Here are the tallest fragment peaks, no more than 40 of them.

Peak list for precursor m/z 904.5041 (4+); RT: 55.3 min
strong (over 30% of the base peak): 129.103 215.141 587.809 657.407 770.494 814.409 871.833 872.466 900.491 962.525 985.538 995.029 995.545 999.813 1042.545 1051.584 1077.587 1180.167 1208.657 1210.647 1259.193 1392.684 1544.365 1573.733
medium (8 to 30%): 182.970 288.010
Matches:
1) KAMLEDIAILTGGTVISEELGLKLDKATIDMLGR, 60%
2) something else, 40%
Measured neutral mass: 3613.987 Da
Identified fragments:
y18^2+	995.029
y19^2+	1051.584
y22^2+	1180.167
y23^2+	1208.657
y24^2+	1259.193
b8	872.466
b9	985.538

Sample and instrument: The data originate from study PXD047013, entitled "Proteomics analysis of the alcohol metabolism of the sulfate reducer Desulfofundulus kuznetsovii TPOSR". The biological source of the sample is Desulfofundulus sp. TPOSR. Sample details: strain: TPOSR (DSM 110707); genome: GCF_011393055.1; material: cells; treatment: lactate (20 mM) as electron donor; time: mid-exponential phase. Digested with trypsin. Instrument used: Orbitrap Exploris 480. Fragmentation used: HCD.